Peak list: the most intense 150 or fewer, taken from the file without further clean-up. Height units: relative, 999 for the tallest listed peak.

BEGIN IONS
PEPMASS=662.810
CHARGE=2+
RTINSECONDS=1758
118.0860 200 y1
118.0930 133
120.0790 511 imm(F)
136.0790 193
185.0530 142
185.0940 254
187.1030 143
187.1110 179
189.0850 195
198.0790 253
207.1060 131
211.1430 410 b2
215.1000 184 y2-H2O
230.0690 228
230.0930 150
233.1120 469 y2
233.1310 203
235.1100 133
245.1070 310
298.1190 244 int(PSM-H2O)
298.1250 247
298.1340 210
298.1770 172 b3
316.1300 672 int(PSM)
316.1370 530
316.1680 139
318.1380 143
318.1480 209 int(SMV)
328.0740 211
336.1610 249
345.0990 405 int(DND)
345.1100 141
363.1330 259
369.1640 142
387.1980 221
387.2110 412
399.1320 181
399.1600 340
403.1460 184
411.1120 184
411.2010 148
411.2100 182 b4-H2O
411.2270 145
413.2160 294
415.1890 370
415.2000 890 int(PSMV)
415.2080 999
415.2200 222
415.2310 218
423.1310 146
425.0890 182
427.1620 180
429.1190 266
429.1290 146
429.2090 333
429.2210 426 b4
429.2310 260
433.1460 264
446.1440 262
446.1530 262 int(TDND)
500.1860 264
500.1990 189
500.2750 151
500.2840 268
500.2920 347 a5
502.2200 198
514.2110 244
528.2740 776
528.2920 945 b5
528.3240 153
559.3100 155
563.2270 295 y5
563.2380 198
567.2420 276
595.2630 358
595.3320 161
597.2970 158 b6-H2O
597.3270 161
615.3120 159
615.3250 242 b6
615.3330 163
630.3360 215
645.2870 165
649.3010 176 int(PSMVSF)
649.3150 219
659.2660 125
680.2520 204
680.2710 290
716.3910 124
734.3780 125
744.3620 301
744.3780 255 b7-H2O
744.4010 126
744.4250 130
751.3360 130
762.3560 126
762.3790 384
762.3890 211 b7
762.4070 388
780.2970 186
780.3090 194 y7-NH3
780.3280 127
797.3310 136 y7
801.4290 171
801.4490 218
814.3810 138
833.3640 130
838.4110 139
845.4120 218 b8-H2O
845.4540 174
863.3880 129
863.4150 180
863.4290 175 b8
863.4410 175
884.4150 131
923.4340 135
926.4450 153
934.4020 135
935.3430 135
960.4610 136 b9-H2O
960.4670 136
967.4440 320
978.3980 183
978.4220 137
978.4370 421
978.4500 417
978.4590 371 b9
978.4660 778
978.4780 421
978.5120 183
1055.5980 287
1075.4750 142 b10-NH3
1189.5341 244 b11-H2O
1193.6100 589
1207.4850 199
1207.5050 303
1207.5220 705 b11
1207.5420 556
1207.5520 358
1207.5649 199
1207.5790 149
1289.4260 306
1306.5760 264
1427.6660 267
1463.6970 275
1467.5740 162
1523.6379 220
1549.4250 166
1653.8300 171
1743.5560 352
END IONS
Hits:
1. IPSMVSFTDNDV, probability 98%
Modifications: none | Elemental formula: C57H89N13O21S | Bond coverage: 10 of 11 | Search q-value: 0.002 | Order not fixed by the main ion series: I1-P2

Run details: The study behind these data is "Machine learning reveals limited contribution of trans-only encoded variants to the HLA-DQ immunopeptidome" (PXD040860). Source species: Homo sapiens. Experimental condition: run type: fraction series; strain: IHW09004; material: HLA-homozygous B lymphoblastoid cells; medium: RPMI with 15% fetal bovine serum and sodium pyruvate; extract: HLA-DQ-bound peptides (SPVL3 antibody affinity eluate); fraction: RP-HPLC fraction 23. Take into account that no protease digestion was applied to these peptides. Data acquired on TripleTOF 5600.